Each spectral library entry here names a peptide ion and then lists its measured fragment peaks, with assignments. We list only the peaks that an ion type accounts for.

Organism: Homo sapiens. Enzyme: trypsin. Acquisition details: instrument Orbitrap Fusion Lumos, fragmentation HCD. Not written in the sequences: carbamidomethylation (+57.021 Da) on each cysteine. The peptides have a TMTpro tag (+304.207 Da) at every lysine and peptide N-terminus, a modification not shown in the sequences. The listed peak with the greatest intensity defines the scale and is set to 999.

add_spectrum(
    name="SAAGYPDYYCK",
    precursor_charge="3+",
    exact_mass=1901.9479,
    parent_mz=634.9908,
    msms=[(136.076,999,"imm. Y"),(185.092,109,"internal-PD-CO"),(213.087,494,"internal-PD"),(305.214,83,"whole tag"),(306.179,99,"y2^2+"),(376.150,215,"internal-YPD"),(392.246,84,"b1"),(451.320,498,"y1"),(463.284,139,"b2"),(534.321,206,"b3"),(575.282,58,"y6^2+"),(591.342,872,"b4"),(611.351,848,"y2"),(726.410,422,"a5"),(754.405,896,"b5"),(774.414,384,"y3"),(937.476,110,"y4"),(966.484,505,"b7"),(1052.503,92,"y5"),(1101.552,40,"a8"),(1129.547,73,"b8"),(1149.555,56,"y6")]
)
P(correct): 99%